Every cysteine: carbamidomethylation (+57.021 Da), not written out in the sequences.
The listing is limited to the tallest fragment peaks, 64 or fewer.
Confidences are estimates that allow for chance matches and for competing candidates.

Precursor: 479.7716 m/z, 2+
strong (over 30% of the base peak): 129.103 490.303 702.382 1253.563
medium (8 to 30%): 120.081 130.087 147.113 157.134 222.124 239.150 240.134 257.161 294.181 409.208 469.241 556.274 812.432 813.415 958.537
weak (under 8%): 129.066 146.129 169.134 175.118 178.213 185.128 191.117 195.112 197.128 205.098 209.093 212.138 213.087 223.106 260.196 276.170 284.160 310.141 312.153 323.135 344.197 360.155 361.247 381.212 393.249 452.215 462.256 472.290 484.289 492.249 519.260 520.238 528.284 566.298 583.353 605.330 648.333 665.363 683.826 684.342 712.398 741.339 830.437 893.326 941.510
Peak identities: y1 +K at 147.113 | y2 +F at 294.181 | y3 +V at 393.249 | y4 +P at 490.303 | y5 +D at 605.330 | y6 +P at 702.382 | y7 +Q at 830.437 | b2 +KQ at 257.161 | b4 +PD at 469.241 | b5 +P at 566.298 | b6 +V at 665.363 | b7 +F at 812.432 | y1-H2O at 129.103 | y1-NH3 at 130.087 | y2-H2O at 276.170 | y4-H2O at 472.290 | y7-NH3 at 813.415 | b2-H2O at 239.150 | b2-NH3 at 240.134 | b4-NH3 at 452.215 | b6-NH3 at 648.333 | p at 958.537 | internal PV-CO at 169.134 | internal PV at 197.128 | internal PD at 213.087 | internal PDP at 310.141 | internal DPV at 312.153 | internal PVF at 344.197 | internal PDPV at 409.208 | internal PDPVF at 556.274 | F immonium at 120.081
Top hit: KQPDPVFK
ID confidence: firm
Modifications: none | Elemental formula: C45H71N11O12 | Calculated monoisotopic mass: 957.5284 Da | Intensity explained: 78% | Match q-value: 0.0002 | Order not fixed by the main ion series: none

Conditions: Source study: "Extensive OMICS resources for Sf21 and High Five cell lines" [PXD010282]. The study's record names Spodoptera frugiperda and Trichoplusia ni. Conditions of this sample: strain: High Five; material: cells; extract: tryptic peptides, high pH reversed-phase prefractionated; method: MaxQuant Andromeda peak list, HCD FTMS. The proteins had been digested by trypsin. Fragment peaks have been charge-reduced to 1+ wherever their charge could be determined.